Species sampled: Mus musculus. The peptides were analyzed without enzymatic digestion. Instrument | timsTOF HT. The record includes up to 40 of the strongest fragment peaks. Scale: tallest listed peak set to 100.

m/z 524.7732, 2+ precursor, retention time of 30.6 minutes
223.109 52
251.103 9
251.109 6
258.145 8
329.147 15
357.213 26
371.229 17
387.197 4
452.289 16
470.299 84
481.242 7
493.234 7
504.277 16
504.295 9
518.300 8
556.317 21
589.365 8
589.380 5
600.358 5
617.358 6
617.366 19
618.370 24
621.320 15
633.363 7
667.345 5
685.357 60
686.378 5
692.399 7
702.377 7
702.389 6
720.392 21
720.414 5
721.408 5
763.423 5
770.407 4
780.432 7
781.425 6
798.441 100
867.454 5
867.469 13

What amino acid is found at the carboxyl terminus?
It is tyrosine (Y).

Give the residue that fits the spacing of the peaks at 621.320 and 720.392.
The two peaks differ by 99.072; this matches valine (V), residue mass 99.068.

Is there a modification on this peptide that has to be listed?
Modifications to report: none.

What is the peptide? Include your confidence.
SYLEKVFY (confidence 99%)

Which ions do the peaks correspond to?
223.109 -> a2, 251.103 -> b2, 258.145 -> internal EK, 329.147 -> y2, 357.213 -> internal EKV, 371.229 -> internal LEK, 470.299 -> internal LEKV, 493.234 -> b4, 556.317 -> y4, 621.320 -> b5, 667.345 -> y5-H2O, 685.357 -> y5, 692.399 -> a6, 702.377 -> b6-H2O, 720.392 -> b6, 780.432 -> y6-H2O, 781.425 -> y6-NH3, 798.441 -> y6, 867.454 -> b7

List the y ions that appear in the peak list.
y2, y4, y5 and y6.